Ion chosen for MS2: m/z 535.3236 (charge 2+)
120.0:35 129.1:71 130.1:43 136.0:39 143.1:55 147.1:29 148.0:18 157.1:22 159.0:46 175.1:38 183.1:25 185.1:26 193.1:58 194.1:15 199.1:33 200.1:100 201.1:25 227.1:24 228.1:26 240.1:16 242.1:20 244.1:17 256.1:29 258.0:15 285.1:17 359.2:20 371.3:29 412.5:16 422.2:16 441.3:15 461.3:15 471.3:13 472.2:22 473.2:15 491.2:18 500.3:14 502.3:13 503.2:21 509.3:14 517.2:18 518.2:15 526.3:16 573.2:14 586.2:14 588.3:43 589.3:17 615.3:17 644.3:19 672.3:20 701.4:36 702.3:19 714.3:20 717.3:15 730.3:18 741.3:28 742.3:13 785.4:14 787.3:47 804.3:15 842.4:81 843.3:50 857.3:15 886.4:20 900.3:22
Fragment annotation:
* 147.1 = y1
* 359.2 = y3
* 714.3 = y7
* 785.4 = y8
* 842.4 = y9
* 471.3 = y10^2+
* 129.1 = b1
* 228.1 = b2
* 285.1 = b3
* 200.1 = a2
* 843.3 = y9 13C
Interpretation: [Carbamidomethyl]-AVGAAVANLVK
Conf.: 0.55
Other candidates: other (prob. 0.45)

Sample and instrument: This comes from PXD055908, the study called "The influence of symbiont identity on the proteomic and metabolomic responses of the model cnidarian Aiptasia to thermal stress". Sample from Exaiptasia diaphana. The sample: material: host tissue fraction (symbionts removed). Digestion was done with trypsin. Fragmentation by HCD; spectra measured on Orbitrap Fusion Lumos. Fragments were measured at unit resolution, so match them within 0.5 m/z.